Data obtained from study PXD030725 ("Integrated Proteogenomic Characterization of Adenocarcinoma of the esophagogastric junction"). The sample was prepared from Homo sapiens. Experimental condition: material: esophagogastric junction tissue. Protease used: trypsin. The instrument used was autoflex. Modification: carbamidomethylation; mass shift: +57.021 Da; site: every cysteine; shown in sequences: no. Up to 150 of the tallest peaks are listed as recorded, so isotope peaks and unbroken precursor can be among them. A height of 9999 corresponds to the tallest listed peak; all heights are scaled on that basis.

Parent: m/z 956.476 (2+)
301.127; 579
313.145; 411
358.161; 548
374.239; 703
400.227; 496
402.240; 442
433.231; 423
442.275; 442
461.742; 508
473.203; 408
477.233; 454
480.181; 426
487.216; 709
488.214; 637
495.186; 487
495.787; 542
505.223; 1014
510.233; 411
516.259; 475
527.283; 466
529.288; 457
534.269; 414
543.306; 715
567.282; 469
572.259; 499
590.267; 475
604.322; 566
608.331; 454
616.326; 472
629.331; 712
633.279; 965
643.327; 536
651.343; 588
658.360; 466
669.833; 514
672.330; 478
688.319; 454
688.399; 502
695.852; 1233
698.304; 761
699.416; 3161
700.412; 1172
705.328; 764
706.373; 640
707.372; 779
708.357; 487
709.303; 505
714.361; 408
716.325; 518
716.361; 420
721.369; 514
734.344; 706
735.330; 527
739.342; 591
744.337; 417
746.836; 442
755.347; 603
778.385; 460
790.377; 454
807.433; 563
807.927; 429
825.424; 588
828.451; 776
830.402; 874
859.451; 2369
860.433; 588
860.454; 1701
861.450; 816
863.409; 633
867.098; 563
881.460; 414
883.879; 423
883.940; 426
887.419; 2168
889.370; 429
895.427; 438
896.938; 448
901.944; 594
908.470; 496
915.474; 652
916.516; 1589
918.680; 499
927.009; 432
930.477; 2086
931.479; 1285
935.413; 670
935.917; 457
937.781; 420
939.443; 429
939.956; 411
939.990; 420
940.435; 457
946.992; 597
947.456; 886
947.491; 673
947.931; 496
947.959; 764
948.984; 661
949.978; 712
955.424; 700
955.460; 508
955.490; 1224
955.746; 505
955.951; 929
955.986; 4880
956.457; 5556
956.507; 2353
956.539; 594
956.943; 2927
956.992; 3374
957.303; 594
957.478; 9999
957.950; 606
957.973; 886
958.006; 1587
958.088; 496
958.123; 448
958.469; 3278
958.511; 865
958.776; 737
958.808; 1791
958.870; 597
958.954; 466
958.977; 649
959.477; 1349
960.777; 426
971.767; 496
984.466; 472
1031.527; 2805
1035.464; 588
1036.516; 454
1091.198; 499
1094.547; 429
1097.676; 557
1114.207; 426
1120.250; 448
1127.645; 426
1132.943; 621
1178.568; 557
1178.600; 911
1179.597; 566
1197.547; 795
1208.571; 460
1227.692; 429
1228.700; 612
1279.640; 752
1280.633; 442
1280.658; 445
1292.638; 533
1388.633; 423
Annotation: 956.457 -> parent 2+, 699.416 -> y6, 1031.527 -> y9, 859.451 -> y7, 930.477 -> y8, 860.454 -> y7 M+1, 931.479 -> y8 M+1, 695.852 -> y12-NH3 2+, 505.223 -> b4, 633.279 -> b5, 1178.600 -> y10, 947.456 -> parent-H2O 2+, 861.450 -> y7 M+2, 947.959 -> parent-H2O 2+ M+1, 1279.640 -> y11, 487.216 -> b4-H2O, 734.344 -> b6, 863.409 -> b7-H2O, 825.424 -> y14-H2O 2+, 1035.464 -> b9-H2O, 1179.597 -> y10 M+1, 358.161 -> b3, 716.325 -> b6-H2O, 516.259 -> y9 2+, 477.233 -> a4, 402.240 -> y3, 1280.633 -> y11 M+1
Rank 1: EDLFQTFTACPSLVQR 90%
Modified residues: only the fixed ones; Share of listed intensity explained: 25%; Backbone bonds with an ion: 9 of 15; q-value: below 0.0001; Measured neutral mass: 1910.937 Da